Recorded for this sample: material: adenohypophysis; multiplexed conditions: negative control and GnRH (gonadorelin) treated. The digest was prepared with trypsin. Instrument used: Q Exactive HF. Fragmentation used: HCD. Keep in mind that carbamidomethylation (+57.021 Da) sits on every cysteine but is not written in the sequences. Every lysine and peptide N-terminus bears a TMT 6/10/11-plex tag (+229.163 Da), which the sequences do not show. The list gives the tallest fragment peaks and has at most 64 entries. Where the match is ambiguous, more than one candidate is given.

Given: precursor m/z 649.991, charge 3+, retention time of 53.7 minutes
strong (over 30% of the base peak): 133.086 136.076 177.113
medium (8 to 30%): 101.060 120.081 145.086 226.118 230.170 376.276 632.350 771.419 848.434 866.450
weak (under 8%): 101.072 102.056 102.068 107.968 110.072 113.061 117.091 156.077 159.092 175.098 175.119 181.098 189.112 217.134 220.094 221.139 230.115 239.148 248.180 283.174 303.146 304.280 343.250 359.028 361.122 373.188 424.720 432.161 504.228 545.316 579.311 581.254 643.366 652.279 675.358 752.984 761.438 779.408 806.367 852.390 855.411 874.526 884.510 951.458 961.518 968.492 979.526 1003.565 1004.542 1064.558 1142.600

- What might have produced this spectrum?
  {"LSDSFSLYPQFMFH": "near certain"}

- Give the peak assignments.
  101.072	imm. Q
110.072	imm. H
120.081	imm. F
136.076	imm. Y
156.077	y1
230.170	cleaved tag
303.146	y2
343.250	b1
373.188	PQF internal
504.228	PQFM internal
545.316	b3
581.254	y4
632.350	b4
779.408	b5
806.367	y6
848.434	b6-18
866.450	b6
961.518	b7-18
979.526	b7
1142.600	b8

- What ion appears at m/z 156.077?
  The peak at m/z 156.077 is y1: the last residue (H), charge 1+.

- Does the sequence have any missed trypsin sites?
  No, none.

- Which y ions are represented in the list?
  y1, y2, y4 and y6.